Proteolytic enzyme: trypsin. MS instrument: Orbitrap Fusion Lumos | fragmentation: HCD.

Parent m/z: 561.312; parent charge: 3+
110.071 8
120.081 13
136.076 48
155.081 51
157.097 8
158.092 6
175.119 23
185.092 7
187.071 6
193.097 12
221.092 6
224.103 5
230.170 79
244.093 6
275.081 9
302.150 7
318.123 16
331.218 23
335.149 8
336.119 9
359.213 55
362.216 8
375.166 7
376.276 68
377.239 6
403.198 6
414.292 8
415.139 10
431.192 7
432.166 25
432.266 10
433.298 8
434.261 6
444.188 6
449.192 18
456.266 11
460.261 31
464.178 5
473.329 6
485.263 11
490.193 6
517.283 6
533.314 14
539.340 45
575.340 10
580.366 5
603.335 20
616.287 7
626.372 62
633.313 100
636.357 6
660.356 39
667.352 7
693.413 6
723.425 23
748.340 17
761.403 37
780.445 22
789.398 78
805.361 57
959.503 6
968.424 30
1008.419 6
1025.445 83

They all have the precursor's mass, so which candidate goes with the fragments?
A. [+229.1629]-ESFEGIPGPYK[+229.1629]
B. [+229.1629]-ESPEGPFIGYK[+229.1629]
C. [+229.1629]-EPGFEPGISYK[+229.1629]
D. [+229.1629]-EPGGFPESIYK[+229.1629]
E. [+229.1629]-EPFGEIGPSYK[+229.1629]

The answer is [+229.1629]-EPFGEIGPSYK[+229.1629], option E.

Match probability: 0.99
Peak assignments:
- 230.17: cleaved tag
- 789.40: b5
- 376.28: y1
- 626.37: y3
- 359.21: b1
- 136.08: immonium Y
- 539.34: y2
- 660.36: b4
- 761.40: a5
- 723.43: y4
- 331.22: a1
- 780.45: y5
- 603.34: b3
- 120.08: immonium F
- 456.27: b2
- 575.34: a3
- 362.22: y4²⁺
- 302.15: internal PFG
- 431.19: internal PFGE
- 959.50: b7